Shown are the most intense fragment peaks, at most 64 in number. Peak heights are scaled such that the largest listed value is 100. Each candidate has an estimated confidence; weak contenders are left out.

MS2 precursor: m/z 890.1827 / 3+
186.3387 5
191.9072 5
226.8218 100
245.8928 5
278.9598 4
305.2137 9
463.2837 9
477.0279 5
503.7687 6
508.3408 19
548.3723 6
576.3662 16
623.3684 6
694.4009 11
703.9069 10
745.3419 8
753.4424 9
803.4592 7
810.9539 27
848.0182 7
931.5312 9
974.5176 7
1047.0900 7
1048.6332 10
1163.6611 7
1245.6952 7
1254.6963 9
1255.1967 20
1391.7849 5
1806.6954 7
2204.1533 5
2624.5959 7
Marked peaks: 305.21 cleaved tag | 463.28 b2 | 508.34 y2 | 548.37 a3 | 576.37 b3 | 623.37 y3 | 694.40 y4 | 703.91 b8++ | 753.44 b9++ | 810.95 b10++ | 848.02 y10++ | 931.53 b12++ | 974.52 b7 | 1047.09 y14++ | 1048.63 y7 | 1163.66 y8 | 1245.70 y9-NH3
First choice: [TMTpro]-TGIPDADK[TMTpro]VN[Deamidated]IQIADGK[TMTpro] (99%)
Mods: a TMTpro tag on the N-terminus, a TMTpro tag on K8, deamidation on N10 and a TMTpro tag on K17
Calculated mass: 2667.5265 Da
Precursor error: -0.1 ppm
Backbone bonds with an ion: 10 of 16
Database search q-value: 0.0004
Observed mass: 2667.526 Da

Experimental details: Peptides were generated by digestion with trypsin. Which instrument? Orbitrap Fusion Lumos.